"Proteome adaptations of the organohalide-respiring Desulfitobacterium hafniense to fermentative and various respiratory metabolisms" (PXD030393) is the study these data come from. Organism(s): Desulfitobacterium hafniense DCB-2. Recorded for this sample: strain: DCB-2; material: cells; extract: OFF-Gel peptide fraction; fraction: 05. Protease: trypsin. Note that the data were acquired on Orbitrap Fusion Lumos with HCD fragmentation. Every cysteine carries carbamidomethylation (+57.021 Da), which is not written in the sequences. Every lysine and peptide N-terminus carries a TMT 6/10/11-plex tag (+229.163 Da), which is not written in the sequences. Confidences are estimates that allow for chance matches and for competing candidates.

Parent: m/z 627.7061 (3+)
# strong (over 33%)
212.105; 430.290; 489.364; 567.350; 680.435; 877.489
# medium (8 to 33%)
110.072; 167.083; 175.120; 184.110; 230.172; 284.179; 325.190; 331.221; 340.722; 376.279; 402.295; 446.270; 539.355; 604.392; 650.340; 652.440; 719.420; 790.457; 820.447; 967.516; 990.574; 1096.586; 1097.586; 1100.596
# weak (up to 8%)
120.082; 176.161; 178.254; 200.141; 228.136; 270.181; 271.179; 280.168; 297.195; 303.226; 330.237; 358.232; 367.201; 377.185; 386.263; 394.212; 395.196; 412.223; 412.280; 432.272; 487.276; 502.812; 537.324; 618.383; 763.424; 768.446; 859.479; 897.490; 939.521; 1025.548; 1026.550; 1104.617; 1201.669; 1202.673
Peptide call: TVHLPNLSADDLK
Match probability: 99%
Alternative assignments: none found
Formula: C78[13C]8H143N19[15N]2O25; Calculated mass: 1880.0773 Da; Precursor error: +10.2 ppm; Intensity explained: 79%; Bonds covered: 12 of 12; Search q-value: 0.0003; Source protein: Adenine deaminase (ade, B8FPU4); Stretches of unproven order: none
Matched peaks: 110.072 imm(H), 184.110 PN-CO internal, 200.141 NL-CO internal, 212.105 PN internal, 228.136 NL internal, 230.172 cleaved tag, 284.179 b3++, 303.226 a1, 325.190 LPN internal, 331.221 b1, 340.722 b4++, 376.279 y1, 402.295 a2, 412.223 PNLS internal, 412.280 b2-H2O, 430.290 b2, 446.270 b6++, 487.276 y7-NH3++, 489.364 y2, 502.812 b7++, 537.324 b8-H2O++, 539.355 a3, 567.350 b3, 604.392 y3, 652.440 a4, 680.435 b4, 719.420 y4, 790.457 y5, 859.479 y6-H2O, 877.489 y6, 990.574 y7, 1104.617 y8, 1201.669 y9, 1202.673 y9 iso1